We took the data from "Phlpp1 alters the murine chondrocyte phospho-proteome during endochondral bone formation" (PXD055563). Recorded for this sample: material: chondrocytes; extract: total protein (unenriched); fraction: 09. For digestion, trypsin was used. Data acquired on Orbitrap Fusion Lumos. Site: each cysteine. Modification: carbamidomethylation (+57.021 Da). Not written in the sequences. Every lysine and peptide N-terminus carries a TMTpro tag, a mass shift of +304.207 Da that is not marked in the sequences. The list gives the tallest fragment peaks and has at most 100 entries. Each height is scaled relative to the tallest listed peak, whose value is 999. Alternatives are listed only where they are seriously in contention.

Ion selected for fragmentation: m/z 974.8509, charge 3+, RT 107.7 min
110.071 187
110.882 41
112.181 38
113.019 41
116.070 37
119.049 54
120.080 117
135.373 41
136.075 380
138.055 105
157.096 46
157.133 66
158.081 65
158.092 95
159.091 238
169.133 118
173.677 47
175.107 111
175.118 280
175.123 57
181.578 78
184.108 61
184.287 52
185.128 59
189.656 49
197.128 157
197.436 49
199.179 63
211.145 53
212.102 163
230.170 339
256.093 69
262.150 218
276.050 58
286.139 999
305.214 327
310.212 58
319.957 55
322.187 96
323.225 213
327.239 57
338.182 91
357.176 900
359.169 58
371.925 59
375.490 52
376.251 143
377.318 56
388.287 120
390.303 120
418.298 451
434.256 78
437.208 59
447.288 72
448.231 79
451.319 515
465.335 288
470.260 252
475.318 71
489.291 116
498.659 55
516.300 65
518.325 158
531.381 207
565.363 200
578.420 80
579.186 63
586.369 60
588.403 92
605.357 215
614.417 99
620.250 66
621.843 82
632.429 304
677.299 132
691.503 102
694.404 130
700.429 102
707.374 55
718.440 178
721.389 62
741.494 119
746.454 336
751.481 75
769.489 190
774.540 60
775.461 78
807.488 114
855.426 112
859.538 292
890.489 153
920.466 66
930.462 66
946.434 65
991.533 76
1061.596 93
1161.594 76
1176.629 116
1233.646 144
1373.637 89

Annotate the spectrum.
{"136.075": "imm Y", "158.092": "y(1)-NH3", "175.118": "y(1)", "286.139": "int. LGD", "305.214": "cleaved tag", "310.212": "int. IPV", "338.182": "y(2)", "376.251": "b(1)", "447.288": "b(2)", "518.325": "b(3)", "605.357": "b(4)", "700.429": "b(5)-H2O", "718.440": "b(5)", "746.454": "y(6)", "775.461": "b(6)", "859.538": "y(7)", "890.489": "b(7)", "991.533": "b(8)", "1061.596": "y(9)", "1176.629": "y(10)", "1233.646": "y(11)"}

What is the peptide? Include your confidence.
AAASLGDTLSEQQLGDSDIPVIVYR (very high, 99%)

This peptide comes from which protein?
Arf-GAP with Rho-GAP domain, ANK repeat and PH domain-containing protein 1 (Arap1, Q4LDD4), residues 954 to 978.

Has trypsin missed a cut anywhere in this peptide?
None present.